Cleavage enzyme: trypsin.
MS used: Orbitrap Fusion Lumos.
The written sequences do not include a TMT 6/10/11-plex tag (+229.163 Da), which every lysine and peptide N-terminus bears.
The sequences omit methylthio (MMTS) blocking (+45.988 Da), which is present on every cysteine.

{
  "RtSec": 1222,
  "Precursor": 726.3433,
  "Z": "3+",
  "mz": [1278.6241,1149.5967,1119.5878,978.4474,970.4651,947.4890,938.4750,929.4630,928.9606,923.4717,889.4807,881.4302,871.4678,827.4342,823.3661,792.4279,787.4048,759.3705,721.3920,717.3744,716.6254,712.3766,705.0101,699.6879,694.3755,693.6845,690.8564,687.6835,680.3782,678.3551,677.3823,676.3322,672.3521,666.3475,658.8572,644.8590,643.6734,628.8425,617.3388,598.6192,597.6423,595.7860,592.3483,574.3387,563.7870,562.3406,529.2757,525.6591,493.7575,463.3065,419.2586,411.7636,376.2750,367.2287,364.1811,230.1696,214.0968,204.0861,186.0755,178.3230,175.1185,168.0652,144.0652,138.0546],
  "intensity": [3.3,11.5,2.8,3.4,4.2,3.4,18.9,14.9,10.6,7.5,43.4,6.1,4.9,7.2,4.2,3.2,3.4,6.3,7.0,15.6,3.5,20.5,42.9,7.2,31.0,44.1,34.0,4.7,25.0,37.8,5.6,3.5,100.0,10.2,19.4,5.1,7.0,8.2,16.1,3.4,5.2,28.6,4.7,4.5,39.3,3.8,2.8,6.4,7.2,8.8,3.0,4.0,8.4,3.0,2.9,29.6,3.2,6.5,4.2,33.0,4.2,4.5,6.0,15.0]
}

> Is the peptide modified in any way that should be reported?
Yes, oxidation on M1 and phosphorylation on S9.

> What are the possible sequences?
M[Oxidation]ETSEARAS[Phospho]PAEESK
Reliability: 98%

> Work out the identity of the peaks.
| m/z | ion |
|---|---|
| 693.6845 | p-H3PO4³⁺ |
| 889.4807 | y6 |
| 705.0101 | p-CH4SO³⁺ |
| 230.1696 | cleaved tag |
| 595.7860 | b9-H3PO4²⁺ |
| 463.3065 | y2 |
| 376.2750 | y1 |
| 628.8425 | y10-H3PO4²⁺ |
| 721.3920 | y4 |
| 759.3705 | b5-CH4SO |
| 871.4678 | y6-H2O |
| 592.3483 | y3 |
| 574.3387 | y3-H2O |
| 823.3661 | b5 |
| 787.4048 | y13-H3PO4²⁺ |
| 792.4279 | y5 |

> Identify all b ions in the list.
b5.

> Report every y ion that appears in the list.
y1, y2, y3, y4, y5 and y6.

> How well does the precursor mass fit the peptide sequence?
The theoretical value, m/z 726.3448, yields a relative error of -2.0 ppm.